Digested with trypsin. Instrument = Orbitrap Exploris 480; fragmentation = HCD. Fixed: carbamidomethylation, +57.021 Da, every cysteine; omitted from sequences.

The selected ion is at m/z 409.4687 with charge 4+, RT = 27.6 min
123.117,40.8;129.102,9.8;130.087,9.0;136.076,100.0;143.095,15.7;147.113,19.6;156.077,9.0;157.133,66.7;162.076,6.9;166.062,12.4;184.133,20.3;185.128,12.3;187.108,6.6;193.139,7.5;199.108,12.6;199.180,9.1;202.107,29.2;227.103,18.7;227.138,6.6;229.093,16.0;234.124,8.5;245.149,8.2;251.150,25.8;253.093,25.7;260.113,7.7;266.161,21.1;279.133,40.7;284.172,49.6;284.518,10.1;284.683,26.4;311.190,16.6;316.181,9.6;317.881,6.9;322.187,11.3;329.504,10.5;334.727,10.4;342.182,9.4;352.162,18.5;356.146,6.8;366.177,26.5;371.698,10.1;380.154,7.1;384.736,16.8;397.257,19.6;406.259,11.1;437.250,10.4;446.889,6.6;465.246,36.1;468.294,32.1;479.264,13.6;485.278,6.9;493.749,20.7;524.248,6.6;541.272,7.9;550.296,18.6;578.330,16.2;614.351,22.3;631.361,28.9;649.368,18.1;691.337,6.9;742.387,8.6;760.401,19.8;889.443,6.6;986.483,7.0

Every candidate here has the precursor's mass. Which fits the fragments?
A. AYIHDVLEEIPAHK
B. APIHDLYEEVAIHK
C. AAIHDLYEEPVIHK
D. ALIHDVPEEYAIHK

D.

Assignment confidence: near certain
Identified fragments: y1-H2O 129.102, y1-NH3 130.087, immonium Y 136.076, y1 147.113, a2 157.133, b2 185.128, internal PE-CO 199.108, internal PE 227.103, internal IH 251.150, internal HD 253.093, y2-H2O 266.161, y2 284.172, y5 2+ 316.181, internal AIH 322.187, y8 3+ 329.504, internal HDV 352.162, internal PEE 356.146, internal IHD 366.177, y6-H2O 2+ 371.698, y3 397.257, internal IHDV 465.246, y4 468.294, internal LIHD 479.264, y8 2+ 493.749, b5 550.296, y5 631.361, b6 649.368, y6-H2O 742.387, y6 760.401, y7 889.443